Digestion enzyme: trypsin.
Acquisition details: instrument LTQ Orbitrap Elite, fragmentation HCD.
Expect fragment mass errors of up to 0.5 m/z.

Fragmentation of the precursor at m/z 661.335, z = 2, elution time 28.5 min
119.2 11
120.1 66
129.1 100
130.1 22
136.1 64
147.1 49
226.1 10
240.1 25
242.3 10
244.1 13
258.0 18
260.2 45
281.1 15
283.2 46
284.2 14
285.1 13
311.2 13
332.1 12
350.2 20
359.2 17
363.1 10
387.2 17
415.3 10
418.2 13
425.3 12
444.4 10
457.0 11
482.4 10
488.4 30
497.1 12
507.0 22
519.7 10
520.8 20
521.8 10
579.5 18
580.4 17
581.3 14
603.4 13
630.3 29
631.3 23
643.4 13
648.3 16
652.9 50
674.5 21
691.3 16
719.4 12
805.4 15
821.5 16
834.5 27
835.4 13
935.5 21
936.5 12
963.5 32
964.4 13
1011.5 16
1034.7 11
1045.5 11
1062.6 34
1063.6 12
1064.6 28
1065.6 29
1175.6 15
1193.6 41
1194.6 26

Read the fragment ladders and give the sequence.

Converting the precursor at m/z 661.335 (2+) to neutral mass gives 1320.655 Da.

Reading the y ions from the C-terminus, with water plus a proton (19.018) as the start:
y1 147.1: +128.1 = K/Q
y2 260.2: +113.1 = L/I
y4 488.4: +228.2 = maybe D + L/I, or E + V, or M + P, or N + N; order not shown
y5 603.4: +115.0 = D
y6 674.5: +71.1 = A
y7 821.5: +147.0 = F
y8 935.5: +114.0 = N
y9 1064.6: +129.1 = E
y10 1193.6: +129.0 = E
Remainder from the last y ion to MH+: 128.1 = K/Q

Take a proton (1.007) as the start and read the b series from the N-terminus:
b(n) 387.2: +386.2 = a gap of unknown composition
b(n) 648.3: +261.1 = maybe F + N, or M(+15.99) + N; order not shown
b(n) 719.4: +71.1 = A
b(n) 834.5: +115.1 = D
b(n) 963.5: +129.0 = E
b(n) 1062.6: +99.1 = V
b(n) 1175.6: +113.0 = L/I
The gap from the last b ion to the whole peptide (MH+, less water) is 128.1, which corresponds to K/Q

Record: peptide KEENFADEVLK, matched; mass 1320.656 Da, calculated. The steps do not tell L from I or K from Q, so the letters chosen there are not shown by the ladders.

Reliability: firm
Assignments: 147.1 -> y1; 260.2 -> y2; 488.4 -> y4; 603.4 -> y5; 674.5 -> y6; 821.5 -> y7; 935.5 -> y8; 1064.6 -> y9; 1193.6 -> y10; 387.2 -> b3; 648.3 -> b5; 719.4 -> b6; 834.5 -> b7; 963.5 -> b8; 482.4 -> b8^2; 1062.6 -> b9; 1175.6 -> b10; 129.1 -> y1-H2O; 242.3 -> y2-H2O; 240.1 -> b2-H2O; 630.3 -> b5-H2O; 1045.5 -> b9-NH3; 359.2 -> a3 or y3; 120.1 -> imm. F; 835.4 -> b7+i; 936.5 -> y8+i; 964.4 -> b8+i; 1063.6 -> b9+i; 1194.6 -> y10+i